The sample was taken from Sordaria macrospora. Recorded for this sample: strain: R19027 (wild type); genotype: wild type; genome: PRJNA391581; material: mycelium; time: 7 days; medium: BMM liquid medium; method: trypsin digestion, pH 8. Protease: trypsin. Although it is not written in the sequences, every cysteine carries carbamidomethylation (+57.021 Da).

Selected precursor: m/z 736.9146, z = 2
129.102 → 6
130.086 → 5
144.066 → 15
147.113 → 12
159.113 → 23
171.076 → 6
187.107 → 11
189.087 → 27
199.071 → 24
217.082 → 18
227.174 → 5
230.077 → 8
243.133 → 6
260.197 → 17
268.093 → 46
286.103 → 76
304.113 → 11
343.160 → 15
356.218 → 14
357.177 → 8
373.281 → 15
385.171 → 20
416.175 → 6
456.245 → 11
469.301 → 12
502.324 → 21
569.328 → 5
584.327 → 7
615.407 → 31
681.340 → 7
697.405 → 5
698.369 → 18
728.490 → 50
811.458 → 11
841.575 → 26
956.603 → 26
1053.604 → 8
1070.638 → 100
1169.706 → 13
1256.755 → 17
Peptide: DTSVNDIILEILK
Probability: 99%
Other possibilities: none
Mods: none; Chemical formula: C65H113N15O23; Calculated mass: 1471.8134 Da; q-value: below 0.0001; Source protein: Ribosome maturation protein SDO1 (SMACR_01910, A0A8S8ZYL1); Location: 78-90; Protein's organism: Sordaria macrospora; Order not fixed by the main ion series: D1-T2
Annotated peaks: y1-H2O 129.102, y1-NH3 130.086, y1 147.113, int SV-CO 159.113, int SV 187.107, a2 189.087, b2-H2O 199.071, b2 217.082, int II 227.174, int ND 230.077, int LE 243.133, y2 260.197, b3-H2O 286.103, b3 304.113, int NDI 343.160, int ILE 356.218, y3 373.281, b4-H2O 385.171, int SVND 416.175, int NDII 456.245, int IILE 469.301, y4 502.324, y5 615.407, y6 728.490, y7 841.575, y8 956.603, y9 1070.638, y10 1169.706, y11 1256.755